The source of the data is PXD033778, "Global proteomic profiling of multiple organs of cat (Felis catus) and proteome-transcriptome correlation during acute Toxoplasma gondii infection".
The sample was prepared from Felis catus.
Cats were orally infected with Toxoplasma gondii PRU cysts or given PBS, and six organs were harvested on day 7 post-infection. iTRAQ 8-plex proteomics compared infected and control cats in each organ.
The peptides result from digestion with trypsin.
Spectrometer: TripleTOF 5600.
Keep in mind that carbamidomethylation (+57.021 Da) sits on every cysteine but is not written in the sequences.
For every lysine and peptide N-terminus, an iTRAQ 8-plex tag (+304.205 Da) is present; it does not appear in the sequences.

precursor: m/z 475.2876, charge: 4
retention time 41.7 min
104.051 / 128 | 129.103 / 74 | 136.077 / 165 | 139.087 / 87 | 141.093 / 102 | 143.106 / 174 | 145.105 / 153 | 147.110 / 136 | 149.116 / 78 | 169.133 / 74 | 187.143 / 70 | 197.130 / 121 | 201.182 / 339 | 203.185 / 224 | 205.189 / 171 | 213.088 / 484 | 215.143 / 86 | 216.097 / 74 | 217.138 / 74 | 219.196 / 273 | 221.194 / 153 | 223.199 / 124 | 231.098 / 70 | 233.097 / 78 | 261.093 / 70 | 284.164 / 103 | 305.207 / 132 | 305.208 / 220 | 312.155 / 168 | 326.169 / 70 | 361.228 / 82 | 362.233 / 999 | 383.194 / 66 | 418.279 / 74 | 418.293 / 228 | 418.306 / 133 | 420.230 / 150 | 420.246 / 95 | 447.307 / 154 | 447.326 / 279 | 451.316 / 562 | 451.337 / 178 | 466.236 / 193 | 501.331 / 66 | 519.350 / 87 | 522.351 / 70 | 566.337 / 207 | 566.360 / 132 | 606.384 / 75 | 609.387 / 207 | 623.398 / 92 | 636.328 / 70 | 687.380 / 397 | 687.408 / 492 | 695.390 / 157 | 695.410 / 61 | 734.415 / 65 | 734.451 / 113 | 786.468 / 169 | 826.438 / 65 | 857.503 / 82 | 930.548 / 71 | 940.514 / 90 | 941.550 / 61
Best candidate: LTSQITEIVSAK
Certainty: 90%
Precursor error: -7.0 ppm
Cleavages seen: 6 of 11
Organism: Felis catus
Order taken from the database: Q4-V9
Fragment annotation: 451.32 y1 | 522.35 y2 | 609.39 y3 | 418.29 b1 | 519.35 b2 | 606.38 b3 | 501.33 b2-H2O | 930.55 b6-H2O